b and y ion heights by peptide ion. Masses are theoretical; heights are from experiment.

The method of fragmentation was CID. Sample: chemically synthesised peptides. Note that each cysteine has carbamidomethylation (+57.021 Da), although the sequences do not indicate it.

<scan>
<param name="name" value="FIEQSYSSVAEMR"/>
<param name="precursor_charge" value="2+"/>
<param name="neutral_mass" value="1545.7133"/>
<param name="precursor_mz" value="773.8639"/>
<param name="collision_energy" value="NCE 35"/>
<mass>261.160 306.159 390.202 435.202 471.721 506.239 515.237 518.261 579.266 605.308 643.788 692.340 700.330 779.372 855.388 942.435 1029.467 1041.489 1112.526 1157.526 1241.568 1286.568 1372.609</mass>
<RelativeIntensity>17 46 20 51 2 100 17 27 7 63 51 68 12 39 17 78 88 22 20 46 17 44 7</RelativeIntensity>
<annotation>"b2" "y2" "b3" "y3" "y8(2+)" "y4" "y9(2+)" "b4" "y10(2+)" "y5" "y11(2+)" "y6" "y12(2+)" "y7" "b7" "y8" "y9" "b9" "b10" "y10" "b11" "y11" "b12"</annotation>
</scan>

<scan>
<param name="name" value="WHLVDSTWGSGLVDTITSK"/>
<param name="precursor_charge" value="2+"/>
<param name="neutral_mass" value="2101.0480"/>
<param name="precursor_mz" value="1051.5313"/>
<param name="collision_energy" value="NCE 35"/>
<mass>324.146 335.193 437.230 448.277 510.782 536.298 549.324 585.272 613.783 632.333 651.325 664.351 670.325 719.859 726.372 738.357 763.420 777.373 827.897 833.420 839.405 876.504 884.439 889.962 933.525 934.963 958.492 978.479 1020.557 1025.484 1077.579 1082.505 1169.537 1226.559 1263.658 1339.643 1364.706 1438.711 1451.738 1553.738 1566.765 1654.786 1665.833 1767.870 1778.917 1868.918</mass>
<RelativeIntensity>30 12 45 5 1 12 34 2 2 2 39 34 4 6 1 13 22 4 5 2 24 13 6 6 30 15 46 10 40 57 100 18 24 11 72 26 33 44 85 39 78 7 49 26 74 6</RelativeIntensity>
<annotation>"b2" "y3" "b3" "y4" "y10(2+)" "b4" "y5" "b10(2+)" "b11(2+)" "y12(2+)" "b5" "y6" "b12(2+)" "b13(2+)" "y14(2+)" "b6" "y7" "b14(2+)" "b15(2+)" "y16(2+)" "b7" "y8" "b16(2+)" "y17(2+)" "y9" "b17(2+)" "y18(2+)" "b18(2+)" "y10" "b8" "y11" "b9" "b10" "b11" "y12" "b12" "y13" "b13" "y14" "b14" "y15" "b15" "y16" "b16" "y17" "b17"</annotation>
</scan>

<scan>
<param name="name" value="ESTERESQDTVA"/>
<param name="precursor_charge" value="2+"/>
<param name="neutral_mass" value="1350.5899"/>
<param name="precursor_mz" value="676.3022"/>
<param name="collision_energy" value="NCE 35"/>
<mass>531.720 582.244 603.273 611.781 620.289 631.778 732.316 819.348 947.406 1062.433 1163.481</mass>
<RelativeIntensity>3 28 3 10 3 100 4 1 4 3 6</RelativeIntensity>
<annotation>"b9(2+)" "b10(2+)" "b5" "y11(2+)" "y6" "b11(2+)" "b6" "b7" "b8" "b9" "b10"</annotation>
</scan>

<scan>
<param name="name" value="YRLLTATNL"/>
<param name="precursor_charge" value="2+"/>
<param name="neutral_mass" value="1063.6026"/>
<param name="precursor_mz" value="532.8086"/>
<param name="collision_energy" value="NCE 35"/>
<mass>246.145 320.172 347.193 359.716 410.240 418.230 433.256 467.261 519.277 546.340 632.361 647.388 718.425 745.445 819.472 933.515</mass>
<RelativeIntensity>25 11 23 1 6 19 5 100 33 42 3 32 42 12 49 21</RelativeIntensity>
<annotation>"y2" "b2" "y3" "b6(2+)" "b7(2+)" "y4" "b3" "b8(2+)" "y5" "b4" "y6" "b5" "b6" "y7" "b7" "b8"</annotation>
</scan>

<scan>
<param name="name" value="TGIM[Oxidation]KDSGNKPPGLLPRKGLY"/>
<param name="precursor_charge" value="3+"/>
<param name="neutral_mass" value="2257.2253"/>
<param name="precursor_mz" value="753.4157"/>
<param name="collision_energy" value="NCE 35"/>
<mass>272.160 367.221 419.196 480.282 508.816 524.758 547.291 557.343 573.285 605.869 636.383 650.322 662.318 669.916 706.864 726.938 733.436 798.965 806.371 846.520 856.478 889.983 920.414 954.030 959.604 994.043 1016.625 1048.509 1050.585 1113.678 1210.731</mass>
<RelativeIntensity>1 1 4 1 2 4 2 11 6 100 2 2 7 5 4 4 21 24 1 7 26 2 24 1 2 8 5 30 2 23 18</RelativeIntensity>
<annotation>"b3" "y6(2+)" "b4" "y4" "y9(2+)" "b10(2+)" "b5" "y10(2+)" "b11(2+)" "y11(2+)" "y5" "b13(2+)" "b6" "y12(2+)" "b14(2+)" "y13(2+)" "y6" "y15(2+)" "b8" "y7" "y16(2+)" "b17(2+)" "b9" "b18(2+)" "y8" "y18(2+)" "y9" "b10" "y19(2+)" "y10" "y11"</annotation>
</scan>

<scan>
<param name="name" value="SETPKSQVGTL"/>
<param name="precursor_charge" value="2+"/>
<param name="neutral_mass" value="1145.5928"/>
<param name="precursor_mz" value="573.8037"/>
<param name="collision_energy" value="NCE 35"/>
<mass>217.082 233.150 272.142 290.171 318.130 389.239 415.182 429.222 465.766 508.256 517.298 543.277 604.330 630.309 732.425 758.368 829.478 857.436 914.458 930.525 1015.505</mass>
<RelativeIntensity>31 8 11 17 55 9 9 2 73 81 3 7 6 1 2 17 100 45 14 37 4</RelativeIntensity>
<annotation>"b2" "y2" "b5(2+)" "y3" "b3" "y4" "b4" "b8(2+)" "y9(2+)" "b10(2+)" "y5" "b5" "y6" "b6" "y7" "b7" "y8" "b8" "b9" "y9" "b10"</annotation>
</scan>